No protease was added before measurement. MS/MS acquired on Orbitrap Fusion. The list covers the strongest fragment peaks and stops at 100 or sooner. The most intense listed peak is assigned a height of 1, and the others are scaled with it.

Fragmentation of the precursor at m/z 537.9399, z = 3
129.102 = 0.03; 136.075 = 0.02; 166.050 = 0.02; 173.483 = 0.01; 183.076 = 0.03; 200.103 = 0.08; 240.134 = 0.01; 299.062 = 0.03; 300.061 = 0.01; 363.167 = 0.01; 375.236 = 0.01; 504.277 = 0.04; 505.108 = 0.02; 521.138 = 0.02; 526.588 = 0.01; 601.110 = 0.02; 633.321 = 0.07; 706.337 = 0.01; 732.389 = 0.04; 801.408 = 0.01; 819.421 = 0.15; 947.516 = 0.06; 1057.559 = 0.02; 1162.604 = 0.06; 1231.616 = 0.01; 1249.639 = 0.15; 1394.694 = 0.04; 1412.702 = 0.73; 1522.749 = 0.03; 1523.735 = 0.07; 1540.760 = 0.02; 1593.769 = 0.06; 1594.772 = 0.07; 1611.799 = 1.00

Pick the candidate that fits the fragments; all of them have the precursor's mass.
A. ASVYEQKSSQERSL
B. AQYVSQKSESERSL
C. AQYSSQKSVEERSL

Choice C, AQYSSQKSVEERSL.

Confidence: secure
Assignments:
m/z 136.075: Y immonium
m/z 183.076: b2-NH3
m/z 200.103: b2
m/z 363.167: b3
m/z 375.236: y3
m/z 504.277: y4
m/z 633.321: y5
m/z 732.389: y6
m/z 801.408: y7-H2O
m/z 819.421: y7
m/z 947.516: y8
m/z 1057.559: y9-H2O
m/z 1162.604: y10
m/z 1249.639: y11
m/z 1394.694: y12-H2O
m/z 1412.702: y12
m/z 1522.749: y13-H2O
m/z 1523.735: y13-NH3
m/z 1540.760: y13
m/z 1611.799: precursor